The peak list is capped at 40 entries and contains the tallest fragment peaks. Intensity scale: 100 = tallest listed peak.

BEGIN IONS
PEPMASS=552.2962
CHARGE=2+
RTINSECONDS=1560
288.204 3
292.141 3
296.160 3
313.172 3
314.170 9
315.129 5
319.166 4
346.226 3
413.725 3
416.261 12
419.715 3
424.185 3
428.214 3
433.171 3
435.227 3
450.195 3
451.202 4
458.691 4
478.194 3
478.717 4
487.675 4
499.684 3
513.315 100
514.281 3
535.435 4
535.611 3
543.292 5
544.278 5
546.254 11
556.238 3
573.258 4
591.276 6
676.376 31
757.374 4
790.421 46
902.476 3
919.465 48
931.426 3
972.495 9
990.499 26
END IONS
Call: IAENYPAGLR
Probability correct: 0.99
Modified residues: none
Precursor mass error: +0.7 ppm
Share of listed intensity explained: 77%
Bonds covered: 7 of 9
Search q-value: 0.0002
Source protein: Acyl-CoA dehydrogenase (CCNA_01368, A0A0H3C7R5)
Position in protein: 20-29
Taxon: Caulobacter vibrioides
Peak labels: 288.204: y2, 296.160: b3-H2O, 314.170: b3, 315.129: AEN internal, 416.261: y4, 428.214: b4, 478.194: AENY internal, 513.315: y5, 543.292: parent-H2O(2+), 591.276: b5, 676.376: y6, 790.421: y7, 919.465: y8, 972.495: y9-H2O, 990.499: y9

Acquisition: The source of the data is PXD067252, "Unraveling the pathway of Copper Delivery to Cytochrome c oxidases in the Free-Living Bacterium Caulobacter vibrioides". Organism(s): Caulobacter vibrioides NA1000. Sample details: strain: NA1000; material: whole cells. The protein sample was treated with trypsin for digestion. The mass spectrometer was timsTOF Pro.